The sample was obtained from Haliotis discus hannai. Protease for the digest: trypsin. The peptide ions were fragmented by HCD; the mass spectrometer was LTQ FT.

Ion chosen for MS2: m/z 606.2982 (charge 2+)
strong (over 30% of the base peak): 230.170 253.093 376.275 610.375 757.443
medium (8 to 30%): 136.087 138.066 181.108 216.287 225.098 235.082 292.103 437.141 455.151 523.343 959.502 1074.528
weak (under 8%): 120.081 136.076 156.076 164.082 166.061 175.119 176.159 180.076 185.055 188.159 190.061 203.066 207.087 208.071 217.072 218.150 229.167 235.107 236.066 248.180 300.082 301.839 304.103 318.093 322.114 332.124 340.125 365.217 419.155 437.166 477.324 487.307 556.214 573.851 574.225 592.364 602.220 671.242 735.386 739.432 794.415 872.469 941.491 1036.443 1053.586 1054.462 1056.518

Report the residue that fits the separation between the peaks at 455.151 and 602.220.
Gap 147.069: phenylalanine (F), residue mass 147.068.

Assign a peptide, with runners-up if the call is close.
HDSDFSFK[+229.1629]
Estimated probability: 0.99

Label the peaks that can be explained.
376.28 [y1]; 523.34 [y2]; 610.38 [y3]; 757.44 [y4]; 872.47 [y5]; 959.50 [y6]; 1074.53 [y7]; 253.09 [b2]; 340.13 [b3]; 455.15 [b4]; 602.22 [b5]; 592.36 [y3-18]; 739.43 [y4-18]; 941.49 [y6-18]; 1056.52 [y7-18]; 235.08 [b2-18]; 322.11 [b3-18]; 437.14 [b4-18]; 671.24 [b6-18]; 225.10 [a2]; 574.23 [a5]; 185.06 [internal DS-18]; 203.07 [internal DS]; 235.11 [internal FS]; 300.08 [internal DSD-18]; 318.09 [internal DSD]; 437.17 [internal SDFS]; 120.08 [imm F]; 230.17 [tag ion]

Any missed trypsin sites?
There are none.

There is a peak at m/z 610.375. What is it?
It is y3 at m/z 610.375: the last 3 residues (SFK), charge 1+.